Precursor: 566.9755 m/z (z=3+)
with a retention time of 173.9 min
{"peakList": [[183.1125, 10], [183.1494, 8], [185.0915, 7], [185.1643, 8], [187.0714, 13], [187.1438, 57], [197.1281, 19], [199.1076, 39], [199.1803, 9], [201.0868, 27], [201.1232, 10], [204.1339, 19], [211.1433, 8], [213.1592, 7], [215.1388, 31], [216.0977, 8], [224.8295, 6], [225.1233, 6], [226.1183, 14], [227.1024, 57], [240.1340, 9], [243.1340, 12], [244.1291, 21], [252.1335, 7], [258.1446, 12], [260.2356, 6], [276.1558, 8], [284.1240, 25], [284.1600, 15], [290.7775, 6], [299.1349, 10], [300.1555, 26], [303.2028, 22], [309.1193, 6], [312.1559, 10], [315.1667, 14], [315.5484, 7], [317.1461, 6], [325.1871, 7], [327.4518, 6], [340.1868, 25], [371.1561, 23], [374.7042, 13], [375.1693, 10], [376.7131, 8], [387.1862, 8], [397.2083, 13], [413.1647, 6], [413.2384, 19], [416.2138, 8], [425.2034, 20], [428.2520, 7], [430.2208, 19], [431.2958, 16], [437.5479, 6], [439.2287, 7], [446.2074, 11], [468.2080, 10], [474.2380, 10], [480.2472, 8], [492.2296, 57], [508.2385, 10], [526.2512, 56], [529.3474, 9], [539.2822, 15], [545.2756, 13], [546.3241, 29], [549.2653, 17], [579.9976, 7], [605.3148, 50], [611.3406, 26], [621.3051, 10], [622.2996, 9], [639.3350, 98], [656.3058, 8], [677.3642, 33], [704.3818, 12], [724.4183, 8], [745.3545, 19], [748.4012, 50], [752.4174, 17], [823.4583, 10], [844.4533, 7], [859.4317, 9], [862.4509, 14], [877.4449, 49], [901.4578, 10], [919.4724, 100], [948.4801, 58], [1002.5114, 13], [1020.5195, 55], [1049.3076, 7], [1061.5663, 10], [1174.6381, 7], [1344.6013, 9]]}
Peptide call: VEAPDKPITINM[Oxidation]NIK - 60% or something else - 40%
Annotated peaks:
748.4012: y6
374.7042: y6²⁺
300.1555: b3
397.2083: b4
312.1559: b6-NH3²⁺
201.1232: a2

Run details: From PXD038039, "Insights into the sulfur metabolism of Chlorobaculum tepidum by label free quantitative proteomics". Taxonomy: Chlorobaculum tepidum TLS. The sample: material: whole cell lysate; time: 40 hours post incubation. The proteins had been digested by trypsin. How were the ions fragmented? By HCD.